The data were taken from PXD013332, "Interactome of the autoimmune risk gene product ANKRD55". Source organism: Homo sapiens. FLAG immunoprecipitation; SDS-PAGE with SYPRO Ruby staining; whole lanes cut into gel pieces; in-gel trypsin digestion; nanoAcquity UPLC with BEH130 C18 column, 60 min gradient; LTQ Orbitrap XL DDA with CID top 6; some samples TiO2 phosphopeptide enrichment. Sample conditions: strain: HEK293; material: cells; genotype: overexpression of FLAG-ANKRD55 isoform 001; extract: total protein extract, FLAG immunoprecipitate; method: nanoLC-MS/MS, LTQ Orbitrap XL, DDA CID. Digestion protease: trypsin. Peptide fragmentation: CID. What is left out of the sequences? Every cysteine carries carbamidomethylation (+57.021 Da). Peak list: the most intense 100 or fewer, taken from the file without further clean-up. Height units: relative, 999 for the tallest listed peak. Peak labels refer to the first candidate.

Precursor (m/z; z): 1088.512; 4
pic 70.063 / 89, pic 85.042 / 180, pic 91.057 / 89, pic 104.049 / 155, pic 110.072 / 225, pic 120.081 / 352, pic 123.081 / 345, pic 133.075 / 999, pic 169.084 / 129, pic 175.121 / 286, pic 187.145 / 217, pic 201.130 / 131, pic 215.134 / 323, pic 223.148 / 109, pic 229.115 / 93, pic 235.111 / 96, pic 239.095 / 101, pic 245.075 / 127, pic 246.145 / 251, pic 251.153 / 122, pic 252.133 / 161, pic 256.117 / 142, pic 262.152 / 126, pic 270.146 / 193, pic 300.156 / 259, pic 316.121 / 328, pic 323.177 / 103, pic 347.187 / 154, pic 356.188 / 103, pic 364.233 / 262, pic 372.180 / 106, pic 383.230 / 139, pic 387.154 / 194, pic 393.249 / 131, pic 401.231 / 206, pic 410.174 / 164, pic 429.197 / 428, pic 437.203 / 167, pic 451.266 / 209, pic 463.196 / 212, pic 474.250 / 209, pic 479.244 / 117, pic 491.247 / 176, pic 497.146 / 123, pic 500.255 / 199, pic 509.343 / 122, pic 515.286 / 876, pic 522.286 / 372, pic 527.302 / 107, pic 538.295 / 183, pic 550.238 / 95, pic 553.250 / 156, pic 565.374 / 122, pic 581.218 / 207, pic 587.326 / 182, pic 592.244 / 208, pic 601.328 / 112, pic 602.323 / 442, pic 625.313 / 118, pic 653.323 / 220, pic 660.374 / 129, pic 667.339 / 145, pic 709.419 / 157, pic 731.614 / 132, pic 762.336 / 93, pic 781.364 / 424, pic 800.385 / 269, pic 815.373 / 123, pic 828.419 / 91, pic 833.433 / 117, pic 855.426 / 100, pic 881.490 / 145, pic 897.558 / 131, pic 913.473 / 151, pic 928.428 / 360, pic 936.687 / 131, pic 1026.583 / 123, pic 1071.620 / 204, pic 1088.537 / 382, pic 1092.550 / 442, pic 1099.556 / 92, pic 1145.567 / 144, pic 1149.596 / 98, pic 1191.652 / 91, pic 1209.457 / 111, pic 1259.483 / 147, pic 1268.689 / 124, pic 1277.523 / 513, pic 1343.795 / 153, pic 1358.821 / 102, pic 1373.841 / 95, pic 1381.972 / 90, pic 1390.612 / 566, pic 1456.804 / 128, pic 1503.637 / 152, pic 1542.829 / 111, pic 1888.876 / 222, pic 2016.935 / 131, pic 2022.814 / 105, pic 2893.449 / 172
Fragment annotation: 393.25 y3, 522.29 y4, 800.39 y6, 913.47 y7, 251.15 b2, 364.23 b3, 451.27 b4, 538.30 b5, 653.32 b6, 928.43 b8, 1277.52 b11, 1390.61 b12, 1259.48 b11-H2O, 300.16 internal LAD, 387.15 internal ADEA, 429.20 internal LADE, 527.30 internal HLLY, 110.07 imm(H), 120.08 imm(F)
Peptide matches:
- HLLSSDQM(ox)M(ox)DSILADEAFFSVNSSSESLNHLLYDEFVK [fairly confident]
Mods: oxidation on M8 and oxidation on M9; Matched intensity: 26%; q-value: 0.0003; From protein: DNA-dependent protein kinase catalytic subunit (PRKDC, P78527); Order taken from the database: H1-L2, Q7-M8, M9-S11, L13-L31, Y33-D34, F36-K38